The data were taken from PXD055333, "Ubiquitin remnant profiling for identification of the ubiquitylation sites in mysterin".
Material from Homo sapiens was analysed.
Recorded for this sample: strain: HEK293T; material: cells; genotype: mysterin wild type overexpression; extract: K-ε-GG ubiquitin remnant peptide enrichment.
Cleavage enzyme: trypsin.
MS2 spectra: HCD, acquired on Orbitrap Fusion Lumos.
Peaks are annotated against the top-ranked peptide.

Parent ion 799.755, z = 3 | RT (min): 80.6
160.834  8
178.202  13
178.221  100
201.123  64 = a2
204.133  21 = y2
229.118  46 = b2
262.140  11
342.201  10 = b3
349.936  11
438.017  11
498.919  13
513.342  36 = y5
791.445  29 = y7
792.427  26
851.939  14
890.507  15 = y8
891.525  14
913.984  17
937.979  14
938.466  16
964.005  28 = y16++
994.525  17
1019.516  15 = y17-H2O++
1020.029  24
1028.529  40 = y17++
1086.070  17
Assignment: DLIETK[GG]AEEHNIVFMPVIGK 90%
Modifications: a diglycine remnant of ubiquitin on K6; Formula: C107H173N27O33S; Monoisotopic mass: 2396.2410 Da; Explained intensity: 48%; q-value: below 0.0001; Source protein: Tuftelin-interacting protein 11 (TFIP11, Q9UBB9); Precursor neutral mass: 2396.243 Da